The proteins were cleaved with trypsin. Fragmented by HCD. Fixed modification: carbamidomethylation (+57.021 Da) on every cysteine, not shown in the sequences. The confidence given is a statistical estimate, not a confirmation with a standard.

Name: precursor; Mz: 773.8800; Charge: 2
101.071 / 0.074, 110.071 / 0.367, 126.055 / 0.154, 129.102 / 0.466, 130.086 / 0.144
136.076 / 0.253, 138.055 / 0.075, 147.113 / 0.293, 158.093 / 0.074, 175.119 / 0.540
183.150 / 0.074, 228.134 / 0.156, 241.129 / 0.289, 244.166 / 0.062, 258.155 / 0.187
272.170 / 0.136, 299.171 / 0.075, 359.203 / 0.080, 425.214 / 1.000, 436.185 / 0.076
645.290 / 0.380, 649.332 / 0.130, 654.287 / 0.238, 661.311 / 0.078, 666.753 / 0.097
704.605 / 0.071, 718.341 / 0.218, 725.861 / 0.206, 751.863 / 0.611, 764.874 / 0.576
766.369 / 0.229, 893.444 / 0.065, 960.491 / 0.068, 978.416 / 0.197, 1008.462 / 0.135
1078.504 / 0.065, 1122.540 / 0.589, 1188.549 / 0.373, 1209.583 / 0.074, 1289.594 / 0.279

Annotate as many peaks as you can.
175.12: y1 +R
425.21: y3 +SY
978.42: y8
1188.55: y10 +PI
1289.59: y11 +T
258.16: b2 +TR
359.20: b3 +T
1122.54: b10
1209.58: b11 +S
158.09: y1-NH3
241.13: b2-NH3
764.87: parent-H2O 2+
136.08: imm Y

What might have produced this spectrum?
TRTPISTYSDSYR (0.99)

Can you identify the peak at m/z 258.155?
m/z 258.155, ion b2, the first 2 residues (TR), charge 1+.

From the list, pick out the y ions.
y1, y3, y8, y10 and y11.

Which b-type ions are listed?
b2, b3, b10 and b11.

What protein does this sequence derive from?
Sperm microtubule inner protein 6 (SPMIP6, Q8NCR6), residues 8 to 20.